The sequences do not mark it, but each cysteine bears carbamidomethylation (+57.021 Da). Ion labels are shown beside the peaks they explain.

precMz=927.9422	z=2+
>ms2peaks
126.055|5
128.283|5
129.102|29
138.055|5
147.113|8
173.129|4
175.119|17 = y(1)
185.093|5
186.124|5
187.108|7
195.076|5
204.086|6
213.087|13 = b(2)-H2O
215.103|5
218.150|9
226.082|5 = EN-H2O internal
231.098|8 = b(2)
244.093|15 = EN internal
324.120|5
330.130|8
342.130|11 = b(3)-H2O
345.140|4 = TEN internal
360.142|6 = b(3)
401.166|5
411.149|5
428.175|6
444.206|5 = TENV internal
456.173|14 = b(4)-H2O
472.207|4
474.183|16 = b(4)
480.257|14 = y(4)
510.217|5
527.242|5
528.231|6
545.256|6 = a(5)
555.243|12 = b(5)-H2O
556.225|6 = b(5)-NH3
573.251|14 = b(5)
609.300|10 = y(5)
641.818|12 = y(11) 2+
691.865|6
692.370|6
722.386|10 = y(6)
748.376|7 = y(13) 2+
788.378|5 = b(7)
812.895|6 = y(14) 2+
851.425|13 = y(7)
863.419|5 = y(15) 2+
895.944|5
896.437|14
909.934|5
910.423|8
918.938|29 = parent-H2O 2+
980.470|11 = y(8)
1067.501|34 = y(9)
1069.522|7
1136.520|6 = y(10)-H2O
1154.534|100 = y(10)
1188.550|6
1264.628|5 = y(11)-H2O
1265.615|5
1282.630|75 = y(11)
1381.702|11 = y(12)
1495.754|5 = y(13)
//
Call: ETENVKSSEEIESAFR (prob. 0.99)
Modified residues: none | Formula: C77H123N21O32 | Calculated mass: 1853.8643 Da | Explained intensity: 71% | Cleavages seen: 13 of 15 | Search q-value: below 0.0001 | From protein: Spectrin alpha chain, non-erythrocytic 1 (SPTAN1, Q13813) | Protein positions: 2399-2414 | Species: Homo sapiens | Measured neutral mass: 1853.870 Da

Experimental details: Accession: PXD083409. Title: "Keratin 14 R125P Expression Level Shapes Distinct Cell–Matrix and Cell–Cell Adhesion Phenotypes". Species: Homo sapiens. Conditions of this sample: material: integrin adhesion complexes from keratinocytes; time: 72 h culture; extract: DTBP-crosslinked integrin adhesion complex isolation, in-gel trypsin digestion. Enzyme: trypsin. Mass spectrometer used: Q Exactive HF.